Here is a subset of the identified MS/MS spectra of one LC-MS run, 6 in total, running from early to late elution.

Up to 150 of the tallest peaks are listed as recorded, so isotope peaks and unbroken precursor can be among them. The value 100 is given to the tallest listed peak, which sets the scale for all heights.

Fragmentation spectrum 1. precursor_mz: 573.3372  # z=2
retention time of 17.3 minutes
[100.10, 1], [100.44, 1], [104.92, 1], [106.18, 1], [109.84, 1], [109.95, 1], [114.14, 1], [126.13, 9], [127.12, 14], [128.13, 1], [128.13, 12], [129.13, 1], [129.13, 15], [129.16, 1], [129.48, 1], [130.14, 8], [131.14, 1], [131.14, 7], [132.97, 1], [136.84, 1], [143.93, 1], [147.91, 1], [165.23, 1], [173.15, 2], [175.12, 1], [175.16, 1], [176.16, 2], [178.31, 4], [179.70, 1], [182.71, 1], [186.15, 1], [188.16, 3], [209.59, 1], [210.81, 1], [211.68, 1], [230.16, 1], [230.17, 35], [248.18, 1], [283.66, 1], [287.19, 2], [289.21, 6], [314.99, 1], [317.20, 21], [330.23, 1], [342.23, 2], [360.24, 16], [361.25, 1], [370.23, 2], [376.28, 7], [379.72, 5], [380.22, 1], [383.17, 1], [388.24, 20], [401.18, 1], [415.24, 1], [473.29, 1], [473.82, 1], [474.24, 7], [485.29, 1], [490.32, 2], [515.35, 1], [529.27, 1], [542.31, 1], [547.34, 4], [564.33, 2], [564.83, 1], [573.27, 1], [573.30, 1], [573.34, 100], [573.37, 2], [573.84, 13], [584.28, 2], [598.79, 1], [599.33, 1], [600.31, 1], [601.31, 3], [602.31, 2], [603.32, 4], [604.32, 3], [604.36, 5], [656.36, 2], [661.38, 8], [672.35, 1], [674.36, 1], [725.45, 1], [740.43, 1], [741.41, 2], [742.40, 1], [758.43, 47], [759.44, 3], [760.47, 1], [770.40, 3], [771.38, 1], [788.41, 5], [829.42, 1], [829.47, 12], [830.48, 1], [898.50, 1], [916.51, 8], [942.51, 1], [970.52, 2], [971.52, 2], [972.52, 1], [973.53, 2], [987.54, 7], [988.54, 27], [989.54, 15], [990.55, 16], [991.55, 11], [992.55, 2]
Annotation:
m/z 376.28: y1 +K[TMT6plex]
m/z 490.32: y2 +N
m/z 547.34: y3 +G
m/z 604.36: y4 +G
m/z 661.38: y5 +G
m/z 758.43: y6 +P
m/z 379.72: y6^2
m/z 829.47: y7 +A
m/z 415.24: y7^2
m/z 317.20: b1 +[TMT6plex]-S
m/z 388.24: b2 +A
m/z 485.29: b3 +P
m/z 542.31: b4 +G
m/z 599.33: b5 +G
m/z 656.36: b6 +G
m/z 770.40: b7 +N
m/z 473.29: y2-NH3
m/z 741.41: y6-NH3
m/z 370.23: b2-H2O
m/z 289.21: a1
m/z 360.24: a2
m/z 742.40: a7
m/z 564.33: prec-H2O^2
m/z 564.83: prec-NH3^2
m/z 573.34: prec^2
m/z 383.17: PGGGN internal
m/z 230.17: whole tag
m/z 126.13: tag reporter
m/z 127.12: tag reporter
m/z 128.13: tag reporter
m/z 128.13: tag reporter
m/z 129.13: tag reporter
m/z 129.13: tag reporter
m/z 130.14: tag reporter
m/z 131.14: tag reporter
m/z 131.14: tag reporter
m/z 361.25: a2 isotope
m/z 380.22: y6^2 isotope
m/z 573.84: prec^2 isotope
m/z 759.44: y6 isotope
m/z 830.48: y7 isotope
Candidate sequences:
- [TMT6plex]-SAPGGGNK[TMT6plex] (confidence 99%)
Calculated monoisotopic mass: 1144.6606 Da; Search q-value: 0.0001; From protein: Nucleophosmin (Npm1, Q61937)

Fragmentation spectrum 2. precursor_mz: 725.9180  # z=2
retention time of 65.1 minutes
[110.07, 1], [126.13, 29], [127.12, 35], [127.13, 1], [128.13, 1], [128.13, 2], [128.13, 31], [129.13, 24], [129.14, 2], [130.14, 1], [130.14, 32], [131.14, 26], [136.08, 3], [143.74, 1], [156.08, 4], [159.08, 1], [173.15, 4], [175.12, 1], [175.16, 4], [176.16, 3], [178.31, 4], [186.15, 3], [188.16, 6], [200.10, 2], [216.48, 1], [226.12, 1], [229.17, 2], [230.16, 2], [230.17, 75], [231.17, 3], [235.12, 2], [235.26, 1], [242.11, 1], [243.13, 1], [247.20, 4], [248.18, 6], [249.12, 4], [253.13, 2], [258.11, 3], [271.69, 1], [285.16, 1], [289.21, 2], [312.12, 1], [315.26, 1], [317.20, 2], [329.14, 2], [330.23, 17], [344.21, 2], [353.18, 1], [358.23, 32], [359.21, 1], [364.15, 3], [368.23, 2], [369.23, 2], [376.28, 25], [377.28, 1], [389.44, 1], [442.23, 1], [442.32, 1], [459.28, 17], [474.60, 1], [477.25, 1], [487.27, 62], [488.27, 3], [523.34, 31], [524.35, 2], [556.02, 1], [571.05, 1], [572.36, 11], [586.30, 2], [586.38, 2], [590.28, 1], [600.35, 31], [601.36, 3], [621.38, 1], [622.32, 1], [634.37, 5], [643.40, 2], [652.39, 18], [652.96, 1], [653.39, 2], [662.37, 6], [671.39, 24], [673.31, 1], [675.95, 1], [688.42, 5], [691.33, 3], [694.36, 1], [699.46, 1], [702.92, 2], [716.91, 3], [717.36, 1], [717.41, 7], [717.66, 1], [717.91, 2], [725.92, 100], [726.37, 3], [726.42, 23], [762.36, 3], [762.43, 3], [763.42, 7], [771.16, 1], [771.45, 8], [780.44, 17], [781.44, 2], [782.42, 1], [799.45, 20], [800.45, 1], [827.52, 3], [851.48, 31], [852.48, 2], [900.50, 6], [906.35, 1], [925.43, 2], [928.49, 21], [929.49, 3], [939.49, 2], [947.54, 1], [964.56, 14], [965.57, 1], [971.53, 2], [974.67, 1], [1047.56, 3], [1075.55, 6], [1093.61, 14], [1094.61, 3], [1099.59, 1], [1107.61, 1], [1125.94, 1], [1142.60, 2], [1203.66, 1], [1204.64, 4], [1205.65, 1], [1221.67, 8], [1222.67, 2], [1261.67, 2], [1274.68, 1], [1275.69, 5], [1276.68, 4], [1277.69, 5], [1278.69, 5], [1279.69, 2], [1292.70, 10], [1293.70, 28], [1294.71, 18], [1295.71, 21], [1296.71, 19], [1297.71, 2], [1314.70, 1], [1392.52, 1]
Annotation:
m/z 376.28: y1 +K[TMT6plex]
m/z 523.34: y2 +F
m/z 652.39: y3 +E
m/z 780.44: y4 +Q
m/z 851.48: y5 +A
m/z 964.56: y6 +I
m/z 1093.61: y7 +E
m/z 358.23: b1 +[TMT6plex]-Q
m/z 487.27: b2 +E
m/z 600.35: b3 +I
m/z 671.39: b4 +A
m/z 799.45: b5 +Q
m/z 928.49: b6 +E
m/z 1075.55: b7 +F
m/z 634.37: y3-H2O
m/z 762.43: y4-H2O
m/z 763.42: y4-NH3
m/z 947.54: y6-NH3
m/z 782.42: b5-NH3
m/z 330.23: a1
m/z 459.28: a2
m/z 572.36: a3
m/z 643.40: a4
m/z 771.45: a5
m/z 900.50: a6
m/z 1047.56: a7
m/z 716.91: prec-H2O^2
m/z 717.41: prec-NH3^2
m/z 725.92: prec^2
m/z 200.10: AQ internal
m/z 243.13: EI internal
m/z 258.11: QE internal
m/z 329.14: AQE internal
m/z 442.23: EIAQ internal
m/z 230.17: whole tag
m/z 126.13: tag reporter
m/z 127.12: tag reporter
m/z 127.13: tag reporter
m/z 128.13: tag reporter
m/z 128.13: tag reporter
m/z 128.13: tag reporter
m/z 129.13: tag reporter
m/z 129.14: tag reporter
m/z 130.14: tag reporter
m/z 130.14: tag reporter
m/z 131.14: tag reporter
m/z 231.17: whole tag isotope
m/z 377.28: y1 isotope
m/z 488.27: b2 isotope
m/z 524.35: y2 isotope
m/z 601.36: b3 isotope
m/z 653.39: y3 isotope
m/z 717.91: prec-NH3^2 isotope
m/z 726.42: prec^2 isotope
m/z 781.44: y4 isotope
m/z 800.45: b5 isotope
m/z 852.48: y5 isotope
m/z 929.49: b6 isotope
m/z 965.57: y6 isotope
m/z 1094.61: y7 isotope
Candidate sequences:
- [TMT6plex]-QEIAQEFK[TMT6plex] (confidence 99%)
Calculated monoisotopic mass: 1449.8233 Da; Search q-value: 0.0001; From protein: Annexin A5 (Anxa5, P48036)

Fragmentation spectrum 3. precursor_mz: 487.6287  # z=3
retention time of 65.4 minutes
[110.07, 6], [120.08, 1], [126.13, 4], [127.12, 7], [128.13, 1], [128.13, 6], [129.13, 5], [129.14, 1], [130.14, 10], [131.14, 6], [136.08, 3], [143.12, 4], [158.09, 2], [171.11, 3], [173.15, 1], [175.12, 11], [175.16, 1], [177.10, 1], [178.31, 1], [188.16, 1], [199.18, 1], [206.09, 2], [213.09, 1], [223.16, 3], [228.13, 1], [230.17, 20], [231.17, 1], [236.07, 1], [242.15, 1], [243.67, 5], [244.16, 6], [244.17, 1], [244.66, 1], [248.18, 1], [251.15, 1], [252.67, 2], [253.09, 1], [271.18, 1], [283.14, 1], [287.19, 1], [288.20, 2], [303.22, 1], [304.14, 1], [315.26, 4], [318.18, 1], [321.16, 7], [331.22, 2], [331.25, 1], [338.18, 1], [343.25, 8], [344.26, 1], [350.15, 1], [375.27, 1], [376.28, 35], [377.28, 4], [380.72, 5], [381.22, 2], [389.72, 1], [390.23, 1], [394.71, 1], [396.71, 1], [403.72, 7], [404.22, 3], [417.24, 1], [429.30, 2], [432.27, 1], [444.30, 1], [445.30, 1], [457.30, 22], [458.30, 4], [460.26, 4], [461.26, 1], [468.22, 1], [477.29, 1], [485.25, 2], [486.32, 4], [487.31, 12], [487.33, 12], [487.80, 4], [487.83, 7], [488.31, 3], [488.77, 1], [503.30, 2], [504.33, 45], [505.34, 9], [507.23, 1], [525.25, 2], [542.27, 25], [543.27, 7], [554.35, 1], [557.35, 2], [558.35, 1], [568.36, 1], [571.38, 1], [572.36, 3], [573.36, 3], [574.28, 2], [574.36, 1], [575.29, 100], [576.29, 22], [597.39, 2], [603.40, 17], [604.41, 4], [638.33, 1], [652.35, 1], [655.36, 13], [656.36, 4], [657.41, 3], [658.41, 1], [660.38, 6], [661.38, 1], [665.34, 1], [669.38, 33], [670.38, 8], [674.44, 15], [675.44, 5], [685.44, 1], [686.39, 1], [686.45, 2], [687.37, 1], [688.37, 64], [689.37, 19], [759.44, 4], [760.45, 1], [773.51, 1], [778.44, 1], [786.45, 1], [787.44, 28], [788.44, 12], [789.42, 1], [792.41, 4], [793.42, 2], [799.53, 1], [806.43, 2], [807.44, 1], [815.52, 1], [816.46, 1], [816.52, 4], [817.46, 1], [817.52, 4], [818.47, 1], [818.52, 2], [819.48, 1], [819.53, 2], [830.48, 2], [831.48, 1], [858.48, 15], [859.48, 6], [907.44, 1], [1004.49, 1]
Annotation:
m/z 376.28: y1 +K[TMT6plex]
m/z 504.33: y2 +Q
m/z 252.67: y2^2
m/z 603.40: y3 +V
m/z 674.44: y4 +A
m/z 773.51: y5 +V
m/z 331.22: b1 +[TMT6plex]-T
m/z 460.26: b2 +E
m/z 575.29: b3 +D
m/z 688.37: b4 +I
m/z 787.44: b5 +V
m/z 858.48: b6 +A
m/z 486.32: y2-H2O
m/z 244.16: y2-NH3^2
m/z 657.41: y4-NH3
m/z 303.22: a1
m/z 432.27: a2
m/z 660.38: a4
m/z 759.44: a5
m/z 830.48: a6
m/z 143.12: VA-CO internal
m/z 171.11: VA internal
m/z 228.13: VQ internal
m/z 230.17: whole tag
m/z 126.13: tag reporter
m/z 127.12: tag reporter
m/z 128.13: tag reporter
m/z 128.13: tag reporter
m/z 129.13: tag reporter
m/z 129.14: tag reporter
m/z 130.14: tag reporter
m/z 131.14: tag reporter
m/z 231.17: whole tag isotope
m/z 244.66: y2-NH3^2 isotope
m/z 377.28: y1 isotope
m/z 461.26: b2 isotope
m/z 505.34: y2 isotope
m/z 576.29: b3 isotope
m/z 604.41: y3 isotope
m/z 658.41: y4-NH3 isotope
m/z 661.38: a4 isotope
m/z 675.44: y4 isotope
m/z 689.37: b4 isotope
m/z 760.45: a5 isotope
m/z 788.44: b5 isotope
m/z 831.48: a6 isotope
m/z 859.48: b6 isotope
Candidate sequences:
- [TMT6plex]-TEDIVAVQK[TMT6plex] (confidence 99%)
Calculated monoisotopic mass: 1459.8652 Da; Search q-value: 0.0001; From protein: Neprilysin (Mme, Q61391)
Probably co-isolated: [TMT6plex]-INPDHIGFYR, charge 3, m/z 487.60; its peaks: y1 175.12, y2 338.18, b2 457.30, y3 485.25, y4 542.27, b3 554.35, y5 655.36, b4 669.38, y6 792.41, b5 806.43, y7 907.44, y8 1004.49

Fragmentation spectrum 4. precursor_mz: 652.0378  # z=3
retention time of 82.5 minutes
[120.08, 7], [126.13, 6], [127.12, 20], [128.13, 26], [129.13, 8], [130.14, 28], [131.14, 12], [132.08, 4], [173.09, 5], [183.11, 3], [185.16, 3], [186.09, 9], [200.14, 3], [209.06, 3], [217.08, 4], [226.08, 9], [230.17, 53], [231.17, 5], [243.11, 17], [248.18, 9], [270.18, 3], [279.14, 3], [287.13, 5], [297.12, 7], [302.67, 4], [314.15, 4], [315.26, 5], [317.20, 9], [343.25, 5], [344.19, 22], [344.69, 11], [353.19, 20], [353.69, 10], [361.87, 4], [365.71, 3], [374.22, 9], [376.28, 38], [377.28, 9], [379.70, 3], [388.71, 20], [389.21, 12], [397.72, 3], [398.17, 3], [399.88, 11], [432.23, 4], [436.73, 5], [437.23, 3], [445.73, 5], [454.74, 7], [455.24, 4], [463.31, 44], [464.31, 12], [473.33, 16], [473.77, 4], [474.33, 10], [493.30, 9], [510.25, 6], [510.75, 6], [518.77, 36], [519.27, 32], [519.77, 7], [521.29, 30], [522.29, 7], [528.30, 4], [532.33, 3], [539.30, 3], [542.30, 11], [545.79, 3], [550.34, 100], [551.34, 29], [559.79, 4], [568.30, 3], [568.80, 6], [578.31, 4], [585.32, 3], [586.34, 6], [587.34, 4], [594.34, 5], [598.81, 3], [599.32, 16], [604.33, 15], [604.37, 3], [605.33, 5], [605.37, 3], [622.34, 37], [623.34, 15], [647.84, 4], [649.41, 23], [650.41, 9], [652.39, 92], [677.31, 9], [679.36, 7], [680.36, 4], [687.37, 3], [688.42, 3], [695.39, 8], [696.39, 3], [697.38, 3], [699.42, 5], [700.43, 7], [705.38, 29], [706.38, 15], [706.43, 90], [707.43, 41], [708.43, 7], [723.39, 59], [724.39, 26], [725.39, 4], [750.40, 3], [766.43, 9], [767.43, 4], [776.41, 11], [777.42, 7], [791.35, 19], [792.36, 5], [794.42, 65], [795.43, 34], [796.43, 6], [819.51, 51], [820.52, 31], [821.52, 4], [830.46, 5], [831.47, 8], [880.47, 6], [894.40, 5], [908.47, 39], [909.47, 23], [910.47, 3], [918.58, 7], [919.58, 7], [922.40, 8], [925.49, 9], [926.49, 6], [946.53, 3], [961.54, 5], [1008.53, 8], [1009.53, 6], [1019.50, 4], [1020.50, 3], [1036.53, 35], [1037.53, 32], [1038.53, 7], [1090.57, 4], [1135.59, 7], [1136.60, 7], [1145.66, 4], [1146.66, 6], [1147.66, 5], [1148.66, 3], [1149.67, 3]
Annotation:
m/z 376.28: y1 +K[TMT6plex]
m/z 463.31: y2 +S
m/z 550.34: y3 +S
m/z 649.41: y4 +V
m/z 706.43: y5 +G
m/z 819.51: y6 +L
m/z 918.58: y7 +V
m/z 317.20: b1 +[TMT6plex]-S
m/z 374.22: b2 +G
m/z 521.29: b3 +F
m/z 622.34: b4 +T
m/z 723.39: b5 +T
m/z 794.42: b6 +A
m/z 908.47: b7 +N
m/z 1036.53: b8 +Q
m/z 1135.59: b9 +V
m/z 532.33: y3-H2O
m/z 688.42: y5-H2O
m/z 604.33: b4-H2O
m/z 705.38: b5-H2O
m/z 776.41: b6-H2O
m/z 1019.50: b8-NH3
m/z 493.30: a3
m/z 594.34: a4
m/z 695.39: a5
m/z 766.43: a6
m/z 880.47: a7
m/z 1008.53: a8
m/z 173.09: TA internal
m/z 186.09: AN internal
m/z 243.11: NQ internal
m/z 270.18: VLG internal
m/z 287.13: TAN internal
m/z 314.15: ANQ internal
m/z 120.08: immonium F
m/z 230.17: whole tag
m/z 126.13: tag reporter
m/z 127.12: tag reporter
m/z 128.13: tag reporter
m/z 129.13: tag reporter
m/z 130.14: tag reporter
m/z 131.14: tag reporter
m/z 231.17: whole tag isotope
m/z 377.28: y1 isotope
m/z 464.31: y2 isotope
m/z 522.29: b3 isotope
m/z 551.34: y3 isotope
m/z 605.33: b4-H2O isotope
m/z 623.34: b4 isotope
m/z 650.41: y4 isotope
m/z 696.39: a5 isotope
m/z 706.38: b5-H2O isotope
m/z 707.43: y5 isotope
m/z 708.43: y5 2nd isotope
m/z 724.39: b5 isotope
m/z 725.39: b5 2nd isotope
m/z 767.43: a6 isotope
m/z 777.42: b6-H2O isotope
m/z 795.43: b6 isotope
m/z 796.43: b6 2nd isotope
m/z 820.52: y6 isotope
m/z 821.52: y6 2nd isotope
m/z 909.47: b7 isotope
m/z 910.47: b7 2nd isotope
m/z 919.58: y7 isotope
m/z 1009.53: a8 isotope
m/z 1020.50: b8-NH3 isotope
m/z 1037.53: b8 isotope
m/z 1038.53: b8 2nd isotope
m/z 1136.60: b9 isotope
Candidate sequences:
- [TMT6plex]-SGFTTANQVLGVSSK[TMT6plex] (confidence 99%)
Calculated monoisotopic mass: 1953.0937 Da; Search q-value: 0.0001; From protein: Microsomal triglyceride transfer protein large subunit (Mttp, O08601)

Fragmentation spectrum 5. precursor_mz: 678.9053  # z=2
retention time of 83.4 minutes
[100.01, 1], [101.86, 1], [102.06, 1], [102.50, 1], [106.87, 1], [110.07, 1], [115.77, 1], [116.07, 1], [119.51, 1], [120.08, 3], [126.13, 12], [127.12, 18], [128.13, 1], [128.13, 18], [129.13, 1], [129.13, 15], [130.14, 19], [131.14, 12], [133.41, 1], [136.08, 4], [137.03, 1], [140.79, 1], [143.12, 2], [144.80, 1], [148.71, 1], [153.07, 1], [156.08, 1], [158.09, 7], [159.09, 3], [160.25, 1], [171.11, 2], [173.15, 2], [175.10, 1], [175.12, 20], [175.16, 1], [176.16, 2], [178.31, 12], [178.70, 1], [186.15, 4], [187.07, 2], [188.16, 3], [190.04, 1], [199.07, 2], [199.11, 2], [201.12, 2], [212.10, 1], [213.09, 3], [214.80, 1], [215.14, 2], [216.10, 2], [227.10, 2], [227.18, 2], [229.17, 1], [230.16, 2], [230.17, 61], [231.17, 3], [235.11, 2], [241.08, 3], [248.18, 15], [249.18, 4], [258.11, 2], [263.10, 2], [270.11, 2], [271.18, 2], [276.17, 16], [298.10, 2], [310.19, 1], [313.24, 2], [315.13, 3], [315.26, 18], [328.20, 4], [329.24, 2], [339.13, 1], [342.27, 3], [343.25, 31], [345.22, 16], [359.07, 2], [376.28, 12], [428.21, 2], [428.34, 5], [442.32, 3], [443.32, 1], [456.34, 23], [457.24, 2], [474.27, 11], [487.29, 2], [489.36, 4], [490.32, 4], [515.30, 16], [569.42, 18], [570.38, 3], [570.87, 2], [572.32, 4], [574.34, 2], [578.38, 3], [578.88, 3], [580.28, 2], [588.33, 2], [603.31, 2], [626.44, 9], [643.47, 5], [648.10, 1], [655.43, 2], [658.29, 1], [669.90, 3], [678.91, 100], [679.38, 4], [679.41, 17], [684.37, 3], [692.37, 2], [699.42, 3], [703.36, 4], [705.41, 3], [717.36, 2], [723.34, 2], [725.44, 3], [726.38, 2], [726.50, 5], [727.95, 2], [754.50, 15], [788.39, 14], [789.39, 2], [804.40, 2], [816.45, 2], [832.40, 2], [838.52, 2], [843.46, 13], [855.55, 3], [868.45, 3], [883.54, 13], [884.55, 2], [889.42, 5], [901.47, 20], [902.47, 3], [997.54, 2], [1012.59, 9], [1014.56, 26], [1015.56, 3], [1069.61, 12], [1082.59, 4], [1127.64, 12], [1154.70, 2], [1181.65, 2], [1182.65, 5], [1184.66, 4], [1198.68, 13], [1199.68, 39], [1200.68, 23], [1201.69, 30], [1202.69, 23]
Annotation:
m/z 175.12: y1 +R
m/z 345.22: y3 +GL
m/z 474.27: y4 +E
m/z 603.31: y5 +E
m/z 788.39: y7 +GQ
m/z 901.47: y8 +L
m/z 1014.56: y9 +L
m/z 343.25: b1 +[TMT6plex]-L
m/z 456.34: b2 +L
m/z 569.42: b3 +L
m/z 626.44: b4 +G
m/z 754.50: b5 +Q
m/z 883.54: b6 +E
m/z 1012.59: b7 +E
m/z 1069.61: b8 +G
m/z 158.09: y1-NH3
m/z 271.18: y2-NH3
m/z 328.20: y3-NH3
m/z 457.24: y4-NH3
m/z 997.54: y9-NH3
m/z 315.26: a1
m/z 428.34: a2
m/z 726.50: a5
m/z 855.55: a6
m/z 669.90: prec-H2O^2
m/z 678.91: prec^2
m/z 143.12: LG-CO internal
m/z 171.11: LG internal
m/z 187.07: EG internal
m/z 227.18: LL internal
m/z 258.11: QE internal
m/z 315.13: GQE internal
m/z 428.21: LGQE internal
m/z 102.06: immonium E
m/z 230.17: whole tag
m/z 126.13: tag reporter
m/z 127.12: tag reporter
m/z 128.13: tag reporter
m/z 128.13: tag reporter
m/z 129.13: tag reporter
m/z 129.13: tag reporter
m/z 130.14: tag reporter
m/z 131.14: tag reporter
m/z 231.17: whole tag isotope
m/z 679.41: prec^2 isotope
m/z 789.39: y7 isotope
m/z 884.55: b6 isotope
m/z 902.47: y8 isotope
m/z 1015.56: y9 isotope
Candidate sequences:
- [TMT6plex]-LLLGQEEGLR (confidence 99%)
Calculated monoisotopic mass: 1355.7976 Da; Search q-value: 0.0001; From protein: Cingulin (Cgn, P59242)
Probably co-isolated: [TMT6plex]-LGDPLLEDTR, charge 2, m/z 679.38; its peaks: y2 276.17, b3 515.30, b5 725.44, b6 838.52, y7 843.46, b8 1082.59

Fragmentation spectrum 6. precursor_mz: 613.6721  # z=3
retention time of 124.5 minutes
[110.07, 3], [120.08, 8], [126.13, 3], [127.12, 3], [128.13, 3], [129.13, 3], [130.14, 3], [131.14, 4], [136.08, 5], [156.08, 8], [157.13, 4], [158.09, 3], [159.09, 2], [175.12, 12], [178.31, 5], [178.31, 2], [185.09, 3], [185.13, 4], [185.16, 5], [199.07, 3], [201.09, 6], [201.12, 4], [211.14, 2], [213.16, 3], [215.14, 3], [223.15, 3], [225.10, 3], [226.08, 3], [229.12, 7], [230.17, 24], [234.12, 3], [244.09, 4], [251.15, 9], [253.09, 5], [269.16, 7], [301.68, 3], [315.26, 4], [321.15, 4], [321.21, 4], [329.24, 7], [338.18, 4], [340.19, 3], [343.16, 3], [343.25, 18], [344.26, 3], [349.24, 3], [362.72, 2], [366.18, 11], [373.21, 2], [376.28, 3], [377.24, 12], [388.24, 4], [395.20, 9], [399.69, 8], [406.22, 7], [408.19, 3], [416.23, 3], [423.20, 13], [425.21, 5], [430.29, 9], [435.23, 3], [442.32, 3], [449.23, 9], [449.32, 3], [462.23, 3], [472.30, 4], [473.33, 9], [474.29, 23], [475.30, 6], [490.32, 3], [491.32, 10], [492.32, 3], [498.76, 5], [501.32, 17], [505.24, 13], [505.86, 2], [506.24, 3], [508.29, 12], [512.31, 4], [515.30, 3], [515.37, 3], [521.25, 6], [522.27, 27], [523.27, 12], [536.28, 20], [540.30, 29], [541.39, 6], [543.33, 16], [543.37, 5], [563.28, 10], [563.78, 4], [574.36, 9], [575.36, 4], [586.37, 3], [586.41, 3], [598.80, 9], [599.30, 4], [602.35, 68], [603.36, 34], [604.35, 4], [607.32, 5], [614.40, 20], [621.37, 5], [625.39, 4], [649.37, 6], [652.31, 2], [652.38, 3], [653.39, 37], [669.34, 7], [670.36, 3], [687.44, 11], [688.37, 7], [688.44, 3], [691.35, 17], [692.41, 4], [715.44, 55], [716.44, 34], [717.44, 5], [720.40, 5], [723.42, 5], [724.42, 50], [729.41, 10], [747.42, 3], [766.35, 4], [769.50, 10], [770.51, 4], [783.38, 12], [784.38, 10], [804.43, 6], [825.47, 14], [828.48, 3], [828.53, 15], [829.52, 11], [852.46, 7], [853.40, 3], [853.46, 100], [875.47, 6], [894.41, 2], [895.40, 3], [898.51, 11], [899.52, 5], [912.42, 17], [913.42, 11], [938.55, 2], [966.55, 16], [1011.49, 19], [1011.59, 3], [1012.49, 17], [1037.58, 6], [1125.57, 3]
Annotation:
m/z 175.12: y1 +R
m/z 338.18: y2 +Y
m/z 425.21: y3 +S
m/z 522.27: y4 +P
m/z 669.34: y5 +F
m/z 783.38: y6 +N
m/z 912.42: y7 +E
m/z 1011.49: y8 +V
m/z 343.25: b1 +[TMT6plex]-L
m/z 474.29: b2 +M
m/z 602.35: b3 +Q
m/z 715.44: b4 +L
m/z 828.53: b5 +I
m/z 158.09: y1-NH3
m/z 321.15: y2-NH3
m/z 408.19: y3-NH3
m/z 505.24: y4-NH3
m/z 652.31: y5-NH3
m/z 766.35: y6-NH3
m/z 894.41: y7-H2O
m/z 895.40: y7-NH3
m/z 315.26: a1
m/z 574.36: a3
m/z 687.44: a4
m/z 343.16: VEN internal
m/z 120.08: immonium F
m/z 136.08: immonium Y
m/z 230.17: whole tag
m/z 126.13: tag reporter
m/z 127.12: tag reporter
m/z 128.13: tag reporter
m/z 129.13: tag reporter
m/z 130.14: tag reporter
m/z 131.14: tag reporter
m/z 344.26: b1 isotope
m/z 475.30: b2 isotope
m/z 506.24: y4-NH3 isotope
m/z 523.27: y4 isotope
m/z 575.36: a3 isotope
m/z 603.36: b3 isotope
m/z 688.44: a4 isotope
m/z 716.44: b4 isotope
m/z 717.44: b4 2nd isotope
m/z 784.38: y6 isotope
m/z 829.52: b5 isotope
m/z 913.42: y7 isotope
m/z 1012.49: y8 isotope
Candidate sequences:
- [TMT6plex]-LMQLIVENFPSYR (confidence 99%)
Calculated monoisotopic mass: 1837.9963 Da; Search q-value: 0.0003; From protein: Queuosine 5'-phosphate N-glycosylase/hydrolase (QNG1, G3X8U3)

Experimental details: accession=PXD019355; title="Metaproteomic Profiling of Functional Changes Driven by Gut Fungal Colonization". Sample species: Mus musculus. Jejunal tissue lysed by bead-beating, trypsin digested, TMT 6-plex labelled, C18 nanoLC 120 min gradient, Orbitrap Fusion Lumos with MS2 and MS3 (SPS) acquisition. Sample conditions: material: jejunal tissue. enzyme=trypsin. Instrument: Orbitrap Fusion Lumos, HCD.